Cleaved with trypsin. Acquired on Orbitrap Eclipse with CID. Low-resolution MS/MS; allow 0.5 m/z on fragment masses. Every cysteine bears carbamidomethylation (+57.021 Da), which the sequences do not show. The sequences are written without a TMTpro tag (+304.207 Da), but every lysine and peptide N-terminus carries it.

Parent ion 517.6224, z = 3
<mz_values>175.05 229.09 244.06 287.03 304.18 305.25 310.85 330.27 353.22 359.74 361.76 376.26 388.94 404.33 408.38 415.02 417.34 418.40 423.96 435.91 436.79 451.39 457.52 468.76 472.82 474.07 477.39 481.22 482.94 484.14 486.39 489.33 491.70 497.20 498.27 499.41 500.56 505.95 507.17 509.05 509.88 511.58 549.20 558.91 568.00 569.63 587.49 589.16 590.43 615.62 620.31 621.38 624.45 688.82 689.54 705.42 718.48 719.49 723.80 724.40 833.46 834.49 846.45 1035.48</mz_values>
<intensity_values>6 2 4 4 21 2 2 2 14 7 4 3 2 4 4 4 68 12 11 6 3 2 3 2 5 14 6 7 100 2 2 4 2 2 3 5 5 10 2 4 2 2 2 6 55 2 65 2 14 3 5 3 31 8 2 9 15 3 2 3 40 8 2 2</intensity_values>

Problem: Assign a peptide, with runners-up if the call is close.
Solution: ATLDQMAVLER [almost certain, 99%]

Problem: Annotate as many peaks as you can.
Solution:
y2: 304.18
y5: 587.49
y6: 718.48
y6++: 359.74
y7: 846.45
y7++: 423.96
y8++: 481.22
b1: 376.26
b2: 477.39
b3: 590.43
b4: 705.42
b4++: 353.22
b5: 833.46
b6++: 482.94
b8++: 568.00
b9++: 624.45
b6-H2O++: 474.07
y3 or b5++: 417.34
y6 M+1: 719.49
b5 M+1: 834.49

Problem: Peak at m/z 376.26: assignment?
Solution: At m/z 376.26: b1, corresponding to the first residue (A), charge 1+.

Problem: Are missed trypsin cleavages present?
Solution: Zero missed sites.